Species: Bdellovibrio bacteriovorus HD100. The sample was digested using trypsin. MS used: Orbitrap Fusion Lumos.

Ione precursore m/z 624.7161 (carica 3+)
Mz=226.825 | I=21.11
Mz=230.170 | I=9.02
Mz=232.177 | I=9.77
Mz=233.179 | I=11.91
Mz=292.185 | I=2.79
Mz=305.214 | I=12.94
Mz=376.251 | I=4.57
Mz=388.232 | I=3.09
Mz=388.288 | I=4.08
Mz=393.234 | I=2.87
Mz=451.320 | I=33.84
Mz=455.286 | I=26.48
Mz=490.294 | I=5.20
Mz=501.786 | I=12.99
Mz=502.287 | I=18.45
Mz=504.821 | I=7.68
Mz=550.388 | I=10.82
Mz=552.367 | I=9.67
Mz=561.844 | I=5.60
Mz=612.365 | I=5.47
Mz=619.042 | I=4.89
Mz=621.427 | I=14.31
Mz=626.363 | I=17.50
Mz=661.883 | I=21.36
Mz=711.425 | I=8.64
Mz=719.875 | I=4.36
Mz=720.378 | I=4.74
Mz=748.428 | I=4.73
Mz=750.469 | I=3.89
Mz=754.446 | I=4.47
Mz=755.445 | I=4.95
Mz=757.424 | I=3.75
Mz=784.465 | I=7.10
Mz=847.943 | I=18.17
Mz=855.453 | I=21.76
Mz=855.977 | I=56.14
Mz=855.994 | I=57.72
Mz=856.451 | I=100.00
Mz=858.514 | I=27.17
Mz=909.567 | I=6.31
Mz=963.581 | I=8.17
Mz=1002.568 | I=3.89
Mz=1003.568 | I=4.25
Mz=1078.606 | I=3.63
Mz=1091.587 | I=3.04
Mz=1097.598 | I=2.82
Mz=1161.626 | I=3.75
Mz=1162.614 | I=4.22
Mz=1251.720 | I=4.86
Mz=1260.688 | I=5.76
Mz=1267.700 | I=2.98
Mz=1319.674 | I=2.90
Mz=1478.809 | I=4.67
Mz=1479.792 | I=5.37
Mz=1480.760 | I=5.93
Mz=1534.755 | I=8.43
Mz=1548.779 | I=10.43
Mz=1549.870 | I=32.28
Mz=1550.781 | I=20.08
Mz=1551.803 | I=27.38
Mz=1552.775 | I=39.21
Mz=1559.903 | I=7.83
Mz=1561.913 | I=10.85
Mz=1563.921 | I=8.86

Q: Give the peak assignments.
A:
451.320: y(1)
550.388: y(2)
621.427: y(3)
750.469: y(4)
963.581: y(6)
1078.606: y(7)
909.567: b(3)
455.286: b(3) 2+
504.821: b(4) 2+
561.844: b(5) 2+
1251.720: b(6)
626.363: b(6) 2+
661.883: b(7) 2+
619.042: parent-NH3 3+
305.214: cleaved tag

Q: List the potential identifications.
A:
1. (tmtpro)-GK(tmtpro)DVNEAVK(tmtpro), 99%

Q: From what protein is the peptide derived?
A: Large ribosomal subunit protein uL22 (rplV, Q6MJ19), residues 26 to 34.